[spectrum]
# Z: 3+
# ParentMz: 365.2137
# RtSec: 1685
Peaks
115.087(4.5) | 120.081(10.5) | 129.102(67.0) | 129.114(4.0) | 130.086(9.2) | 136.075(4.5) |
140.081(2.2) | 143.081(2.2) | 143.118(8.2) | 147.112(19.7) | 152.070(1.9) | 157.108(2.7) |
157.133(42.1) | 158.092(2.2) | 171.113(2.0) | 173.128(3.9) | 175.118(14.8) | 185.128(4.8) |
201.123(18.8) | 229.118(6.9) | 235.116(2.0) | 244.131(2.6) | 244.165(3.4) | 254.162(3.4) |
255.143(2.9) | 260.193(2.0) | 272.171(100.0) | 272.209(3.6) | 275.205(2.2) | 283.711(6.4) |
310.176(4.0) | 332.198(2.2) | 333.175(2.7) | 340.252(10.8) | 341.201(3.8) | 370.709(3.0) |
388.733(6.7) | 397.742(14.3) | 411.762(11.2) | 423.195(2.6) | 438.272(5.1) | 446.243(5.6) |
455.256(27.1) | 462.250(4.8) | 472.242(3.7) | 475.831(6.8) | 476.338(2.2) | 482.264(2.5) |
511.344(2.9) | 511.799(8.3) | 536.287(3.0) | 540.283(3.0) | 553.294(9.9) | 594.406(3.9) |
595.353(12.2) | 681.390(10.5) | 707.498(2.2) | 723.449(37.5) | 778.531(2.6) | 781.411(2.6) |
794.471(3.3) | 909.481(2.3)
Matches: {"AIDLKDKYK": "99%"}
PTMs: none | Formula: C50H84N12O15 | Precursor mass error: +1.2 ppm | Bonds covered: 8 of 8 | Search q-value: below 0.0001 | Order taken from the database: none
Annotation: 147.112 is y1, 310.176 is y2, 438.272 is y3, 553.294 is y4, 681.390 is y5, 341.201 is y5(2+), 794.471 is y6, 397.742 is y6(2+), 455.256 is y7(2+), 511.799 is y8(2+), 185.128 is b2, 129.102 is y1-H2O, 130.086 is y1-NH3, 332.198 is y5-H2O(2+), 388.733 is y6-H2O(2+), 446.243 is y7-H2O(2+), 157.133 is a2, 472.242 is internal DLKD, 136.075 is imm Y

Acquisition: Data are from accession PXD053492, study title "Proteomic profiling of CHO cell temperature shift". Derived from Cricetulus griseus. Experimental condition: strain: CHO-K1 (monoclonal antibody producing); material: cells; medium: SFM-II; treatment: 37 °C (no shift). The proteins underwent trypsin digestion. Recorded with HCD fragmentation (instrument: Orbitrap Eclipse).